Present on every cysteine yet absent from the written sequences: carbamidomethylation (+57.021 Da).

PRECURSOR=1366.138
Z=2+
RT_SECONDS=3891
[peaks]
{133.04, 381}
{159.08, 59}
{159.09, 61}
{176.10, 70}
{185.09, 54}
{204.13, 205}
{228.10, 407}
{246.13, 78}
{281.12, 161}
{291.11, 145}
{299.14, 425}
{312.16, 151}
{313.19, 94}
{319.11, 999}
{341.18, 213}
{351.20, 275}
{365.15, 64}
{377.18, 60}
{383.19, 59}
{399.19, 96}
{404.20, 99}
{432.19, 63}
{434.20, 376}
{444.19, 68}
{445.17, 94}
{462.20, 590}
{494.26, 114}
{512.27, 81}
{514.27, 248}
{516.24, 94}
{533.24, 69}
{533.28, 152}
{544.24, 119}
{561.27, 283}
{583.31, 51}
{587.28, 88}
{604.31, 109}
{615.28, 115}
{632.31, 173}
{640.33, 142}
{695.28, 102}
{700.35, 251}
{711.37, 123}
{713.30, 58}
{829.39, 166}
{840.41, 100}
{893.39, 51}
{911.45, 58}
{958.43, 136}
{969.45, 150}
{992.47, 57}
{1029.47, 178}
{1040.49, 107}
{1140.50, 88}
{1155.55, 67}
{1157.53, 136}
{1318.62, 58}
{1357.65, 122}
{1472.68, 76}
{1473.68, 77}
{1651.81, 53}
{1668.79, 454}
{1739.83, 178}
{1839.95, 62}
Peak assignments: 204.13 [y2 +GK], 351.20 [y3 +F], 514.27 [y4 +Y], 700.35 [y5 +W], 829.39 [y6 +E], 958.43 [y7 +E], 1029.47 [y8 +A], 1157.53 [y9 +Q], 1357.65 [y11 +SI], 1472.68 [y12 +D], 1668.79 [y14 +PV], 1739.83 [y15 +A], 159.08 [b2 +TG], 319.11 [b3 +C], 432.19 [b4 +I], 893.39 [b8], 1140.50 [y9-17], 713.30 [b7-17], 291.11 [a3], 404.20 [a4], 185.09 [int(PS)], 281.12 [int(PSN-18)], 299.14 [int(PSN)], 312.16 [int(PVD)], 313.19 [int(IQA)], 365.15 [int(SNY)], 377.18 [int(NYV)], 383.19 [int(APVD)], 399.19 [int(PVDS)], 445.17 [int(EEW)], 462.20 [int(PSNY)], 512.27 [int(PVDSI)], 561.27 [int(PSNYV)], 632.31 [int(PSNYVA)], 640.33 [int(PVDSIQ)], 133.04 [immonium C(cam)], 159.09 [immonium W], 1473.68 [y12+i]
Leading candidate: TGCIPSNYVAPVDSIQAEEWYFGK (prob. 99%)
Molecular formula: C124H179N29O39S
Calculated monoisotopic mass: 2730.2636 Da
Cleavages seen: 16 of 23
Protein: Tyrosine-protein kinase Fgr (FGR, P09769)
Position in protein: 125-148
Precursor neutral mass: 2730.261 Da
Order not fixed by the main ion series: T1-G2, P5-Y8, P11-V12, S14-I15, G23-K24

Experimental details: Sample: Homo sapiens. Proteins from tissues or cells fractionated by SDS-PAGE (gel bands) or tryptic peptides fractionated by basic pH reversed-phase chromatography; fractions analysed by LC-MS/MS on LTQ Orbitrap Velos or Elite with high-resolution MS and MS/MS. The peptides come from proteins digested with trypsin. Frag. method: HCD.